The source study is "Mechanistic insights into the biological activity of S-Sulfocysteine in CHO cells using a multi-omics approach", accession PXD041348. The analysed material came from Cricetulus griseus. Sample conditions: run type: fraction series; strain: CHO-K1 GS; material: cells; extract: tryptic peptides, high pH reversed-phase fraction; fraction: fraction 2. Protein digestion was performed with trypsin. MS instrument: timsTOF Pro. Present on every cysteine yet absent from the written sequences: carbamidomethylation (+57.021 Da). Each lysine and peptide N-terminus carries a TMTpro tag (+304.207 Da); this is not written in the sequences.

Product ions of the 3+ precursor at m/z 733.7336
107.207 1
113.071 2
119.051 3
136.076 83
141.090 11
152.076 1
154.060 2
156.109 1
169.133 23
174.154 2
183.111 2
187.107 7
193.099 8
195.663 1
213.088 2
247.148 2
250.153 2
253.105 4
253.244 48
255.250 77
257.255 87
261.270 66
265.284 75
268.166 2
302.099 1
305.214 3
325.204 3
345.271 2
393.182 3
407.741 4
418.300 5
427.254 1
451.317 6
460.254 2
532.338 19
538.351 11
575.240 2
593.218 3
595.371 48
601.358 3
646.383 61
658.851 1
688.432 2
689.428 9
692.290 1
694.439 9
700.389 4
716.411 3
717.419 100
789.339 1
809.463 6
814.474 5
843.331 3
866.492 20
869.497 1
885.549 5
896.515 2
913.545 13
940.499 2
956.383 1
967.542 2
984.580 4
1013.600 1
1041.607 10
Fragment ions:
- y1 +K, 451.317
- y2 +S, 538.351
- y3 +G, 595.371
- y4 +V, 694.439
- y5 +D, 809.463
- y6 +G, 866.492
- b1 +L, 418.300
- b2 +N, 532.338
- b3 +N, 646.383
- b4 +A, 717.419
- b5 +P, 814.474
- b6 +V, 913.545
- b7 +A, 984.580
- b8 +G, 1041.607
- b4-NH3, 700.389
- b6-NH3, 896.515
- b7-NH3, 967.542
- a4, 689.428
- a6, 885.549
- a8, 1013.600
- internal APV, 268.166
- internal EGD, 302.099
- imm Y, 136.076
- intact tag, 305.214
Candidates:
- LNNAPVAGYEGDVGSK: high, 99%
Modifications: only the fixed ones
Calculated mass: 2198.1828 Da
Matched intensity: 48%
Measured neutral mass: 2198.179 Da
Order not shown by the fragments: Y9-E10